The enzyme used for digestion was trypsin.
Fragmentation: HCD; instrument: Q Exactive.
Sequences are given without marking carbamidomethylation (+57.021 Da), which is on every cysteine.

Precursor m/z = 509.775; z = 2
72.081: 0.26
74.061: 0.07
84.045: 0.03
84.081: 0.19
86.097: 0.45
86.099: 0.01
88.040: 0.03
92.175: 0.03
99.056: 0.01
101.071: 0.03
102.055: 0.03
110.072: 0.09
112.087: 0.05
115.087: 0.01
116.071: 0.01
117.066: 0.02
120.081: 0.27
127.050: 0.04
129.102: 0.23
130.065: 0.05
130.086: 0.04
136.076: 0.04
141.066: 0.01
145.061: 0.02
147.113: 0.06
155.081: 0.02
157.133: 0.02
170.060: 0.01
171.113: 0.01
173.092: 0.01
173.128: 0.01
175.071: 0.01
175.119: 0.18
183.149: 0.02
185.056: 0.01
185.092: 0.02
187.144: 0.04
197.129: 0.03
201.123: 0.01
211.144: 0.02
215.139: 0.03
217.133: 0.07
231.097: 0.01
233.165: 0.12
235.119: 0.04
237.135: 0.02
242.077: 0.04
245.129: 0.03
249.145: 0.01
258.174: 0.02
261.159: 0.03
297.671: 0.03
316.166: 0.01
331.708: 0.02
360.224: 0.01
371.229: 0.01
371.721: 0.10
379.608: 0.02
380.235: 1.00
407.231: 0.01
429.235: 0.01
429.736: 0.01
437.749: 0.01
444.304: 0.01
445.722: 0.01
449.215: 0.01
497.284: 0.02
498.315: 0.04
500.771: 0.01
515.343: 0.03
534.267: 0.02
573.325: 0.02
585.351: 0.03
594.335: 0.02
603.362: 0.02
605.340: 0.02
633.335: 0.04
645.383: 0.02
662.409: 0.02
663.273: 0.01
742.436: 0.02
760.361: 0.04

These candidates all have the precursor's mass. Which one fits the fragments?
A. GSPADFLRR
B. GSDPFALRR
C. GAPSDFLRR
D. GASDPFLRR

B. Totals of matched b and y ions: 4 for A, 9 for B, 2 for C and 2 for D.

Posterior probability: 99%
Interpreted peaks: immonium L/I 86.097; immonium D 88.040; immonium R-NH3 112.087; a2+ 117.066; immonium F 120.081; b2-H2O+ 127.050; b2+ 145.061; y1+ 175.119; int PF-CO 217.133; b3-H2O+ 242.077; int PF 245.129; y4++ 258.174; int PFA 316.166; y5++ 331.708; y6-NH3++ 371.721; y6++ 380.235; y7-NH3++ 429.235; y7-NH3++ 13C 429.736; y7++ 437.749; y3+ 444.304; y4-NH3+ 498.315; prec-H2O++ 500.771; y4+ 515.343; int PFALR 585.351; y5-NH3+ 645.383; y5+ 662.409; y6-NH3+ 742.436
Likely also present: ERFTVLTSPHVNK [z=3] - y1+ 147.113; y3+ 360.224; y4+ 497.284; b4+ 534.267; y5+ 594.335; b5+ 633.335